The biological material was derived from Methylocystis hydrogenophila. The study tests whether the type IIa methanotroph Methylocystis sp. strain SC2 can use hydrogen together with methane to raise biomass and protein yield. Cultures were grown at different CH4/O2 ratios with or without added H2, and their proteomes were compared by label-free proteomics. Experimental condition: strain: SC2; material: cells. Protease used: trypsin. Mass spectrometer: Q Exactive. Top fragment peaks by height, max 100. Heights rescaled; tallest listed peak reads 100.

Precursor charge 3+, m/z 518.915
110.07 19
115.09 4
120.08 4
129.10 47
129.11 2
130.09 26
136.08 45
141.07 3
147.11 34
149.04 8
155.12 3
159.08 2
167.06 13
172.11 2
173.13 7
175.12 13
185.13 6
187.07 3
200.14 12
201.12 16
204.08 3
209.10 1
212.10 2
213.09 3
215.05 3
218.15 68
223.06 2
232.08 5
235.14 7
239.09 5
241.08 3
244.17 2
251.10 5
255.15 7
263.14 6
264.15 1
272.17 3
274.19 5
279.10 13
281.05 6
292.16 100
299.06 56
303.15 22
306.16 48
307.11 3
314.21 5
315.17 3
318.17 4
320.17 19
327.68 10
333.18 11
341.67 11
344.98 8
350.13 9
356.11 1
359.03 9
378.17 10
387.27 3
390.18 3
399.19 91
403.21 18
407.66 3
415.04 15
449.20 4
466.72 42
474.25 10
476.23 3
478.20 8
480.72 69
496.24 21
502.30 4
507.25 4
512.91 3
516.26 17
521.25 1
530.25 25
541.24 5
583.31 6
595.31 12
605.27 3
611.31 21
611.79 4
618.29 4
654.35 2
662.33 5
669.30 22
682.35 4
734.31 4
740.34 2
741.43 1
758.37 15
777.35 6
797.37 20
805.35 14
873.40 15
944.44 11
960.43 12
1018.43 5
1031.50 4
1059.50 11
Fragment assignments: {"y1": 147.11, "y2": 218.15, "y3": 333.18, "y4": 496.24, "y5": 595.31, "y6": 758.37, "y7": 873.40, "y8": 944.44, "y11^2": 618.29, "b2": 320.17, "b4": 474.25, "b5": 611.31, "b5^2": 306.16, "b6": 682.35, "b6^2": 341.67, "b7": 797.37, "b7^2": 399.19, "b8": 960.43, "b8^2": 480.72, "b9": 1059.50, "b9^2": 530.25, "b10^2": 611.79, "b11^2": 669.30, "y1-H2O": 129.10, "y1-NH3": 130.09, "y2-H2O": 200.14, "y2-NH3": 201.12, "y3-H2O": 315.17, "b2-NH3": 303.15, "b7-H2O^2": 390.18, "b9-H2O^2": 521.25, "a5": 583.31, "a6": 654.35, "parent-H2O^3": 512.91, "int(AD-CO)": 159.08, "int(AD)": 187.07, "int(HA)": 209.10, "int(YV-CO)": 235.14, "int(DY-CO)": 251.10, "int(YV)": 263.14, "int(DY)": 279.10, "int(ADY)": 350.13, "int(DYV)": 378.17, "int(ADYV)": 449.20, "int(PGHAD)": 478.20, "immonium H": 110.07, "immonium R": 129.11, "immonium Y": 136.08}
Interpretation: YRPGHADYVYDAK - confident, 99%
Chemical formula: C71H99N19O21; Intensity explained: 64%; Bonds covered: 10 of 12; Precursor neutral mass: 1553.723 Da; Order not fixed by the main ion series: Y1-R2, P3-G4